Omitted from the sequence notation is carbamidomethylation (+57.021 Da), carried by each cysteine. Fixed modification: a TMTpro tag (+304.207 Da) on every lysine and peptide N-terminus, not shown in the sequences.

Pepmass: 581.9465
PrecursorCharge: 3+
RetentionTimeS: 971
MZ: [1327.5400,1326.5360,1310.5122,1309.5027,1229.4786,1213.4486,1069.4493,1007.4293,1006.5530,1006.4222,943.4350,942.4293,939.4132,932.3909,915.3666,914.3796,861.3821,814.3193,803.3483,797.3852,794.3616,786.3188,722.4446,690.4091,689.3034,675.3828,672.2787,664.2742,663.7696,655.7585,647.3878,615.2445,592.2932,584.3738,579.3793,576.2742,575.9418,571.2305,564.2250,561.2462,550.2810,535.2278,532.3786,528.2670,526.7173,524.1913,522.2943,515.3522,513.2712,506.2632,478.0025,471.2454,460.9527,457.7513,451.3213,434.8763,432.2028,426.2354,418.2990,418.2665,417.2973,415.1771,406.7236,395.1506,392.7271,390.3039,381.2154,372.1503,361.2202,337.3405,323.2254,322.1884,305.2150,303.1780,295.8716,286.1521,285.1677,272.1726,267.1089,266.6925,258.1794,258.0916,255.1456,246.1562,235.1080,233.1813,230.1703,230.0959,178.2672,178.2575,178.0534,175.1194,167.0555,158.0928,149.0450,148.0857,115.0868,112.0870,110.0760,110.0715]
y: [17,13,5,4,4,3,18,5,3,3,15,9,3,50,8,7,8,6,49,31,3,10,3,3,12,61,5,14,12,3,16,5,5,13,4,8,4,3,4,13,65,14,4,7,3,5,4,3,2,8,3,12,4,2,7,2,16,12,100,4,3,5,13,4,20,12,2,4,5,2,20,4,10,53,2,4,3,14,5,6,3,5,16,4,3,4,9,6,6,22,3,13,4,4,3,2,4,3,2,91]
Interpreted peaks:
m/z 110.0715: H immonium
m/z 112.0870: R-NH3 immonium
m/z 158.0928: y1-NH3
m/z 175.1194: y1
m/z 230.0959: int. PC-CO
m/z 255.1456: y2-NH3
m/z 258.0916: int. PC
m/z 267.1089: int. HE
m/z 272.1726: y2
m/z 305.2150: intact tag
m/z 372.1503: int. ENQ
m/z 390.3039: a1
m/z 395.1506: int. PCH
m/z 406.7236: b4++
m/z 415.1771: y3-NH3
m/z 418.2990: b1
m/z 432.2028: y3
m/z 471.2454: b5++
m/z 515.3522: b2
m/z 524.1913: int. PCHE
m/z 526.7173: y8-NH3++
m/z 528.2670: b6++
m/z 535.2278: y8++
m/z 561.2462: y4
m/z 575.9418: prec-H2O+++
m/z 576.2742: prec-NH3+++
m/z 592.2932: b7++
m/z 615.2445: y9++
m/z 647.3878: a3
m/z 663.7696: y10++
m/z 664.2742: y10++ M+1
m/z 672.2787: y5-NH3
m/z 675.3828: b3
m/z 689.3034: y5
m/z 786.3188: y6-NH3
m/z 803.3483: y6
m/z 914.3796: y7-H2O
m/z 915.3666: y7-NH3
m/z 932.3909: y7
m/z 1069.4493: y8
m/z 1229.4786: y9
m/z 1309.5027: y10-NH3
m/z 1310.5122: y10-NH3 M+1
m/z 1326.5360: y10
m/z 1327.5400: y10 M+1
First choice: LPCHENQECPR [0.99]
PTMs: only the fixed ones; Molecular formula: C65[13C]7H115N21[15N]2O23S2; Monoisotopic mass: 1742.8153 Da; Explained intensity: 62%; Backbone bonds with an ion: 10 of 10; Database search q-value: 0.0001; From protein: Isoform C of Fibulin-1 (Fbln1, Q08879-2); Organism: Mus musculus; Observed mass: 1742.818 Da; Stretches of unproven order: none

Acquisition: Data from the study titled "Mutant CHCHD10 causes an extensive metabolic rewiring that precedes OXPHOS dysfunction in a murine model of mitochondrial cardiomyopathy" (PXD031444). Source species: Mus musculus. Sample details: material: heart. Digestion was done with trypsin. Instrument: Orbitrap Fusion Lumos; fragmentation: HCD.